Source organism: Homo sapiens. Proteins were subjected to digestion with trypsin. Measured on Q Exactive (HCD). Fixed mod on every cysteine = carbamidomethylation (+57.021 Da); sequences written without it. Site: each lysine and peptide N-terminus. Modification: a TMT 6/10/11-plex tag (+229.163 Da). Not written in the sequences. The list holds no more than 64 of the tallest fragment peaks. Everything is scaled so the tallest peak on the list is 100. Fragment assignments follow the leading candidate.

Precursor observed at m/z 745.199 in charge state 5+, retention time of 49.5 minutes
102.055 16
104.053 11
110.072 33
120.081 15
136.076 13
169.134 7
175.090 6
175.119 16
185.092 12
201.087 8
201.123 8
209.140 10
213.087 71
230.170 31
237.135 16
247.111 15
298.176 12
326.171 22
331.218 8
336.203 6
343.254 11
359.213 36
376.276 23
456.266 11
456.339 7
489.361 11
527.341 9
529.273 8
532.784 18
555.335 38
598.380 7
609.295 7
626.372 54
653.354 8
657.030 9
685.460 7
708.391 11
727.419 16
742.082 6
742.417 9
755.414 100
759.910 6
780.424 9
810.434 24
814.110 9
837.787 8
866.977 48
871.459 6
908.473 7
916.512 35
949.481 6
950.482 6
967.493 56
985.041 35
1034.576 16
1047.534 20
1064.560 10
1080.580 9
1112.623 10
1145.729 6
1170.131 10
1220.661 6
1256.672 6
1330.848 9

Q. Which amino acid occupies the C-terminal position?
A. Arginine, written R.

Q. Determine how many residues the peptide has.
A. The peptide has 32 residues.

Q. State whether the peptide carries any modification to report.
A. Yes. To be listed: deamidation on N12.

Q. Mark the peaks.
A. y1 at 175.119 | y4 at 529.273 | y9 at 1064.560 | y9 2+ at 532.784 | y11 2+ at 653.354 | y13 2+ at 759.910 | y14 2+ at 810.434 | y15 2+ at 866.977 | y16 2+ at 916.512 | y17 2+ at 985.041 | y17 3+ at 657.030 | y18 2+ at 1034.576 | y20 2+ at 1112.623 | y20 3+ at 742.082 | y21 2+ at 1170.131 | y21 3+ at 780.424 | y22 2+ at 1220.661 | y22 3+ at 814.110 | y23 3+ at 837.787 | b1 at 359.213 | b2 at 456.266 | b3 at 555.335 | b4 at 626.372 | b5 at 755.414 | b7 at 967.493 | b8 at 1080.580 | y8-NH3 at 950.482 | y9-NH3 at 1047.534 | b7-H2O at 949.481 | b22-H2O 2+ at 1256.672 | a1 at 331.218 | a3 at 527.341 | a4 at 598.380 | a5 at 727.419 | int(PD-CO) at 185.092 | int(AE) at 201.087 | int(VH-CO) at 209.140 | int(PD) at 213.087 | int(VH) at 237.135 | int(PDI) at 326.171 | int(VVH) at 336.203 | Imm-E at 102.055 | Imm-M at 104.053 | Imm-H at 110.072 | tag ion at 230.170 | y20 3+ 13C at 742.417

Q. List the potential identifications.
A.
1. EPVAEPDIMATN(deam)GVVHVITNVLQPPANRPQER: very likely, 95%

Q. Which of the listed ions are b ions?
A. b1, b2, b3, b4, b5, b7 and b8.

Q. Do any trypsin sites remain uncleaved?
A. None were missed.

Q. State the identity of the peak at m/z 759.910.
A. The peak at m/z 759.910 is y13 2+: the last 13 residues (NVLQPPANRPQER), charge 2+.

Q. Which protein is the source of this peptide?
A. Transforming growth factor-beta-induced protein ig-h3 (TGFBI, Q15582), residues 611 to 642.